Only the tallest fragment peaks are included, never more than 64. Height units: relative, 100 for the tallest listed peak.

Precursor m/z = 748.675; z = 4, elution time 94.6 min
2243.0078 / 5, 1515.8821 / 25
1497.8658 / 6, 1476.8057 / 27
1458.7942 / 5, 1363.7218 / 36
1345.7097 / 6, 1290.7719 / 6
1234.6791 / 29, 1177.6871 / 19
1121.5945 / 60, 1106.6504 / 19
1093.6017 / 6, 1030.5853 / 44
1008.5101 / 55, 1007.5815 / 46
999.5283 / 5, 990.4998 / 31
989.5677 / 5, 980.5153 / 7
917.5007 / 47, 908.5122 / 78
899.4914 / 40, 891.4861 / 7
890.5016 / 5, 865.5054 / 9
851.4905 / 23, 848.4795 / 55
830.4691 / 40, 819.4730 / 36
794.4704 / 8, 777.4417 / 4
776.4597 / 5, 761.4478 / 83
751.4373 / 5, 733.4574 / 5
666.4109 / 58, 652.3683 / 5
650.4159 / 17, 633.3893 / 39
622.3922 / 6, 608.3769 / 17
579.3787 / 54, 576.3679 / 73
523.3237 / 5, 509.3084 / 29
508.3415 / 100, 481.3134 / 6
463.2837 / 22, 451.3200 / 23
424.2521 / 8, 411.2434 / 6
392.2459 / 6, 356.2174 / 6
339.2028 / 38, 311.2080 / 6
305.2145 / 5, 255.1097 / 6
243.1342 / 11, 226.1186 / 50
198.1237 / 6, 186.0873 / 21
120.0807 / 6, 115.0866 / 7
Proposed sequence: [TMTpro]-SALGQSC[Carbamidomethyl]LLELPQIAVVGGQSAGK[TMTpro], probability 99%
Formula: C118[13C]14H225N31[15N]4O40S
Intensity explained: 83%
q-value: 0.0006
Protein's organism: Rattus norvegicus
Neutral mass: 2990.671 Da
Specificity: one end was not made by the enzyme
Identified fragments: [(186.0873, "internal GQ"), (198.1237, "internal PQ-CO"), (226.1186, "internal PQ"), (243.1342, "internal LE"), (305.2145, "intact tag"), (339.2028, "internal LPQ"), (356.2174, "internal LLE"), (392.2459, "b1"), (451.3200, "y1"), (463.2837, "b2"), (508.3415, "y2"), (509.3084, "internal PQIAV"), (576.3679, "b3"), (579.3787, "y3"), (608.3769, "internal PQIAVV"), (633.3893, "b4"), (666.4109, "y4"), (733.4574, "a5"), (761.4478, "b5"), (776.4597, "y5-H2O"), (777.4417, "y5-NH3"), (794.4704, "y5"), (830.4691, "b6-H2O"), (848.4795, "b6"), (851.4905, "y6"), (890.5016, "y7-H2O"), (891.4861, "y7-NH3"), (908.5122, "y7"), (980.5153, "a7"), (989.5677, "y8-H2O"), (990.4998, "b7-H2O"), (1007.5815, "y8"), (1008.5101, "b7"), (1093.6017, "a8"), (1106.6504, "y9"), (1121.5945, "b8"), (1177.6871, "y10"), (1234.6791, "b9"), (1290.7719, "y11"), (1345.7097, "b10-H2O"), (1363.7218, "b10"), (1458.7942, "b11-H2O"), (1476.8057, "b11"), (1497.8658, "y13-H2O"), (1515.8821, "y13")]

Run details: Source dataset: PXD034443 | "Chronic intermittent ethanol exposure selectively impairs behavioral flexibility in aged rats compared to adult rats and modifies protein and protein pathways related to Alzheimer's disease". The sample originates from Rattus norvegicus. Sample details: material: hippocampus; time: aged (70 weeks old at start); tmt mix: ethanol gavage and water gavage rats; fraction: 13. Proteolytic enzyme: trypsin. Instrument = Q Exactive HF.